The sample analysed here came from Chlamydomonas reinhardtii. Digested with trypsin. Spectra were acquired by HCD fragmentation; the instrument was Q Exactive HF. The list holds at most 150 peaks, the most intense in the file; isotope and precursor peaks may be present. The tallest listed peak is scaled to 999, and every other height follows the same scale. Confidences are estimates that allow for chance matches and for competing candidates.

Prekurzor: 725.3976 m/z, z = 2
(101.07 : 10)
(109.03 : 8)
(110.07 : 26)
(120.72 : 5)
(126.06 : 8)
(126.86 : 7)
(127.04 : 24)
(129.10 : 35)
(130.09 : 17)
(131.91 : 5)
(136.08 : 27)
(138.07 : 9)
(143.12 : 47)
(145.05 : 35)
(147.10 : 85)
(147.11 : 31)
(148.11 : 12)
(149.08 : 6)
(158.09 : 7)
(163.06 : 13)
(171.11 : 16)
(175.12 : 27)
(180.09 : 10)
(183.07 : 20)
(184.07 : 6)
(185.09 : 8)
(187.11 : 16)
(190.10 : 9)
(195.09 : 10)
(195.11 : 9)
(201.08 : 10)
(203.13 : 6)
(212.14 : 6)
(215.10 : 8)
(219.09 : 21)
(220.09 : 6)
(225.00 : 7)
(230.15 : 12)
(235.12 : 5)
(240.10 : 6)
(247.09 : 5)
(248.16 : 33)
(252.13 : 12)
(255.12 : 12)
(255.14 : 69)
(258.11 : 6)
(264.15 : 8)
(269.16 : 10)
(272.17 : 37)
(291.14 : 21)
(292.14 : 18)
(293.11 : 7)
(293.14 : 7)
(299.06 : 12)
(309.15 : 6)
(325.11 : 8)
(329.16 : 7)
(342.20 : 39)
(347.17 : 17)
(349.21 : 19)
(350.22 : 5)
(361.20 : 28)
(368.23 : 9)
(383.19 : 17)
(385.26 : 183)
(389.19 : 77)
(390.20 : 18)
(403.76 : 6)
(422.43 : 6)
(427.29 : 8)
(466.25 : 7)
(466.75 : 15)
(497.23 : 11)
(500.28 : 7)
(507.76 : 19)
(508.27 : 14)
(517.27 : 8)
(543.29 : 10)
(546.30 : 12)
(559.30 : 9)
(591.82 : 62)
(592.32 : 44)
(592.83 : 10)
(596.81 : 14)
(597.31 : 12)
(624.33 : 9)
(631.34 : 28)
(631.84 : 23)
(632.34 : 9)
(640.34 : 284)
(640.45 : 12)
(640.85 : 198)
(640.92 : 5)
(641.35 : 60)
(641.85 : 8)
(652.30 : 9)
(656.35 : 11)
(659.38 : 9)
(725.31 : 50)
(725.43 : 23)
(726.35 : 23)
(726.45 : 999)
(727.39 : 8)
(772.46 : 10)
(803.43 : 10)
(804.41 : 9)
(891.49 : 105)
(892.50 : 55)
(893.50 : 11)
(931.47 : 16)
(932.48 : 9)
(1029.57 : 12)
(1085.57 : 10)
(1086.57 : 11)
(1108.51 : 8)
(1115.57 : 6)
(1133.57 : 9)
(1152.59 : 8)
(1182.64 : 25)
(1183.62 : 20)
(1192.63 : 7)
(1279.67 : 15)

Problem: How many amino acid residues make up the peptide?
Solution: A total of 14 residues.

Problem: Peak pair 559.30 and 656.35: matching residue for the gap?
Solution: The gap equals 97.05 and corresponds to proline (P), which has a residue mass of 97.05.

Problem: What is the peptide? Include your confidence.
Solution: AVPPGHPGLFQTTK, probability 0.99

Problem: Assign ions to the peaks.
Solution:
- 101.07: immonium Q
- 110.07: immonium H
- 129.10: y_1-H2O
- 130.09: y_1-NH3
- 143.12: a_2
- 147.11: y_1
- 171.11: b_2
- 230.15: y_2-H2O
- 248.16: y_2
- 252.13: int(PPG)
- 292.14: int(PGH)
- 293.14: int(PGH) 13C
- 349.21: y_3
- 389.19: int(PPGH)
- 390.20: int(PPGH) 13C
- 543.29: y_10++
- 559.30: b_6
- 591.82: y_11++
- 592.32: y_11++ 13C
- 624.33: y_5
- 631.34: y_12-H2O++
- 631.84: y_12-H2O++ 13C
- 632.34: y_12-H2O++ 13C2
- 640.34: y_12++
- 640.85: y_12++ 13C
- 641.35: y_12++ 13C2
- 641.85: y_12++ 13C3
- 656.35: b_7
- 891.49: y_8
- 892.50: y_8 13C
- 1085.57: y_10
- 1086.57: y_10 13C
- 1182.64: y_11
- 1279.67: y_12

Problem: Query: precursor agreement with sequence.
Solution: The deviation from the calculated m/z of 725.3961 is +2.1 ppm.

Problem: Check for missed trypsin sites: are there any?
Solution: No missed cleavages.

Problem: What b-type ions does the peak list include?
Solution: b2, b6 and b7.